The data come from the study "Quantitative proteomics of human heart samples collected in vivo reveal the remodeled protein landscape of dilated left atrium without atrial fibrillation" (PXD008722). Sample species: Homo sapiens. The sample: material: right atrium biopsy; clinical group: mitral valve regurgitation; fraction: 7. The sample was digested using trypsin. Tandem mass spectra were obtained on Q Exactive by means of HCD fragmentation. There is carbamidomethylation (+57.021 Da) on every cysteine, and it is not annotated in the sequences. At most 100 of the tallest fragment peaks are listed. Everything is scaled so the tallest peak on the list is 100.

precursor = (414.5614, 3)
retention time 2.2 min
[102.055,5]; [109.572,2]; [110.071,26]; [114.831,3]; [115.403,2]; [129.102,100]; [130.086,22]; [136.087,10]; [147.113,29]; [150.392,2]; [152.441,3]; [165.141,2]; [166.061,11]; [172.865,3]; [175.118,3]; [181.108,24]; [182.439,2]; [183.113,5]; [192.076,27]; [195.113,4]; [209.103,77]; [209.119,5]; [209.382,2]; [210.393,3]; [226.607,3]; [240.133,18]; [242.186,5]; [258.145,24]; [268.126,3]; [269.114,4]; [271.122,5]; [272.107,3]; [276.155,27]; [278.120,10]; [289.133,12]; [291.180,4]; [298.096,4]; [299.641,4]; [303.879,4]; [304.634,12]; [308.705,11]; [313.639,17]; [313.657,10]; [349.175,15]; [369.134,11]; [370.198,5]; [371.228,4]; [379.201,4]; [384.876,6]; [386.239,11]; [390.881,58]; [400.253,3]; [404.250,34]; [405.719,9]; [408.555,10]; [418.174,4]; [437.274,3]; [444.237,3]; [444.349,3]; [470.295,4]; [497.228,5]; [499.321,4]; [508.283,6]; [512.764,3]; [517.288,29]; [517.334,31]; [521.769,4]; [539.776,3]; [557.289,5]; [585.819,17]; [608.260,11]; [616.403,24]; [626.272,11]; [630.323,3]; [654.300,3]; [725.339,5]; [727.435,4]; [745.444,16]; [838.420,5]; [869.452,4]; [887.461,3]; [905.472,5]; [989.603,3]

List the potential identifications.
AHCKEVIKEK
Confidence in the match: 99%
Alternatives: none close

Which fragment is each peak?
129.10 (y1-H2O) | 209.10 (b2) | 390.88 (y9+++) | 404.25 (y3) | 517.33 (y4) | 517.29 (y8++) | 147.11 (y1) | 276.16 (y2) | 110.07 (imm(H)) | 616.40 (y5) | 181.11 (a2) | 258.15 (y2-H2O) | 130.09 (y1-NH3) | 585.82 (y9++) | 313.64 (b5++) | 745.44 (y6) | 289.13 (internal CK) | 304.63 (b5-H2O++) | 308.71 (y5++) | 369.13 (b3) | 386.24 (y3-H2O) | 626.27 (b5) | 608.26 (b5-H2O) | 408.56 (p-H2O+++) | 508.28 (y8-H2O++) | 725.34 (b6) | 102.06 (imm(E)) | 838.42 (b7) | 497.23 (b4) | 242.19 (internal IK) | 298.10 (internal HC) | 418.17 (internal CKE) | 499.32 (y4-H2O) | 727.44 (y6-H2O) | 371.23 (internal IKE) | 470.30 (internal KEVI) | 539.78 (b9-NH3++) | 437.27 (y7++)